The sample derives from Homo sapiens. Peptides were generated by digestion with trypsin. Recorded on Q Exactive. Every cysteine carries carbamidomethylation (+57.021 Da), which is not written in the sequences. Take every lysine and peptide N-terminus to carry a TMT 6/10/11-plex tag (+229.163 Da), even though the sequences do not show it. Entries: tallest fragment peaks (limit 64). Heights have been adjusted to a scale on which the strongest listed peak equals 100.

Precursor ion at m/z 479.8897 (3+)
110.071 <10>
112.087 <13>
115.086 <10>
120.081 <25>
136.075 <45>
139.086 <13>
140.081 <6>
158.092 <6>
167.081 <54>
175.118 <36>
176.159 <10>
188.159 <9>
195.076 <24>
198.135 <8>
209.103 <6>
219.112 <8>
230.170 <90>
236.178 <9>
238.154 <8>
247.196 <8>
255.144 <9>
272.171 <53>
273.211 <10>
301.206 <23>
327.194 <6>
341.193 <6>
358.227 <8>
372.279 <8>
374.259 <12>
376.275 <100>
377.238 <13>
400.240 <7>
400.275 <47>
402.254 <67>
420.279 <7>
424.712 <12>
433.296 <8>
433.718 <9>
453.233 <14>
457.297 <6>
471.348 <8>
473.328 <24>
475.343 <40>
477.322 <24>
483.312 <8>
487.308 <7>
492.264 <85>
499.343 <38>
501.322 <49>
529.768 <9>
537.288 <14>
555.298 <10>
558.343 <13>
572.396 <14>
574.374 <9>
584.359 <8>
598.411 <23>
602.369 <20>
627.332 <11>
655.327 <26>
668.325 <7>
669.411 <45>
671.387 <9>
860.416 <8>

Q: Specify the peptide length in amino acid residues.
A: Length: 9 residues.

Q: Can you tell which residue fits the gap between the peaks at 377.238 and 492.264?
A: The spacing of 115.026 matches aspartate (D), whose residue mass is 115.027.

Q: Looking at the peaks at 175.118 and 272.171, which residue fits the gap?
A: The separation is 97.053, consistent with proline (P) at residue mass 97.053.

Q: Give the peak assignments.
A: 112.087 is immonium R-NH3 | 120.081 is immonium F | 136.075 is immonium Y | 158.092 is y1-NH3 | 175.118 is y1 | 230.170 is intact tag | 255.144 is y2-NH3 | 272.171 is y2 | 341.193 is y3-H3PO4 | 377.238 is b1 | 424.712 is y7-H3PO4^2+ | 492.264 is b2 | 627.332 is a3 | 655.327 is b3

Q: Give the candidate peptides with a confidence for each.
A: FDYMGRS[Phospho]PR
ID confidence: 99%

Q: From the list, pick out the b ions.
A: b1, b2 and b3.

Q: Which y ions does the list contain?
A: y1 and y2.